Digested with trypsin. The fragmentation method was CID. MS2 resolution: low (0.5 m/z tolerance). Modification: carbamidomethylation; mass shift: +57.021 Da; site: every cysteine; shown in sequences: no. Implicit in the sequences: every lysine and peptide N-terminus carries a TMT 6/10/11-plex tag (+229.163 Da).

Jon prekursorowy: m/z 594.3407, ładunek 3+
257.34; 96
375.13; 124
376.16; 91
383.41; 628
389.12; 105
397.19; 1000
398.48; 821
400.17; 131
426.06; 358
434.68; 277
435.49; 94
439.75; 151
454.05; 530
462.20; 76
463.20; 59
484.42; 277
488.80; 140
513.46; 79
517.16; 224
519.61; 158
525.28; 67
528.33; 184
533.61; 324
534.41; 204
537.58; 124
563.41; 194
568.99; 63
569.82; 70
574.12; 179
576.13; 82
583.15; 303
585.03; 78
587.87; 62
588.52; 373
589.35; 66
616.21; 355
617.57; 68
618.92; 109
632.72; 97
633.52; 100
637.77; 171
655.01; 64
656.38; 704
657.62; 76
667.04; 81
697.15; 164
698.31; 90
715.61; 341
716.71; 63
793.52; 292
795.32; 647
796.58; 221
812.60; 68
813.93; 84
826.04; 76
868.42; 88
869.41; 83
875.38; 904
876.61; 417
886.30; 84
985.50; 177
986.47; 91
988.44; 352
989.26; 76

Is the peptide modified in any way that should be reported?
No modifications to list.

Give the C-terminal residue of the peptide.
The residue is arginine (R).

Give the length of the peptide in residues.
13 amino acid residues.

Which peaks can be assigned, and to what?
389.12  y3 +LTR
517.16  y4 +Q
616.21  y5 +V
715.61  y6 +V
875.38  y7 +C
988.44  y8 +L
563.41  y9^2 +H
400.17  b2 +GL
528.33  b3 +Q
656.38  b4 +Q
793.52  b5 +H
397.19  b5^2
454.05  b6^2 +L
533.61  b7^2 +C
583.15  b8^2 +V
632.72  b9^2 +V
697.15  b10^2 +Q
588.52  p-H2O^3
716.71  y6+i
989.26  y8+i

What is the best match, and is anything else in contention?
GLQQHLCVVQLTR
Certainty: 0.99

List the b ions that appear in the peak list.
b2, b3, b4, b5, b6, b7, b8, b9 and b10.

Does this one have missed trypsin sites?
None were missed.

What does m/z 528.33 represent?
m/z 528.33, ion b3, the first 3 residues (GLQ), charge 1+.